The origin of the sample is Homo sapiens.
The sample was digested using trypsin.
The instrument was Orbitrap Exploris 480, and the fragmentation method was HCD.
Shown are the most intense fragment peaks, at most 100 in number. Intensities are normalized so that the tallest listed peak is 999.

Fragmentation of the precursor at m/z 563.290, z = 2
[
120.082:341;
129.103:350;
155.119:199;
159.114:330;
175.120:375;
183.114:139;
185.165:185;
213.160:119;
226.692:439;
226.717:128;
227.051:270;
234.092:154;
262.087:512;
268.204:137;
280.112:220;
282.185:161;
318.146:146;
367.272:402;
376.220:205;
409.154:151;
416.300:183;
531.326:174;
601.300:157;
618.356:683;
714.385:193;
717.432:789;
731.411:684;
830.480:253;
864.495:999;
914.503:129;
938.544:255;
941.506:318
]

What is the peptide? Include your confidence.
1. TC[+57.0215]FVSDLKR: 0.99

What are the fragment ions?
120.08 = imm(F) | 175.12 = y1 | 234.09 = a2 | 262.09 = b2 | 409.15 = b3 | 416.30 = y3 | 531.33 = y4 | 618.36 = y5 | 717.43 = y6 | 864.50 = y7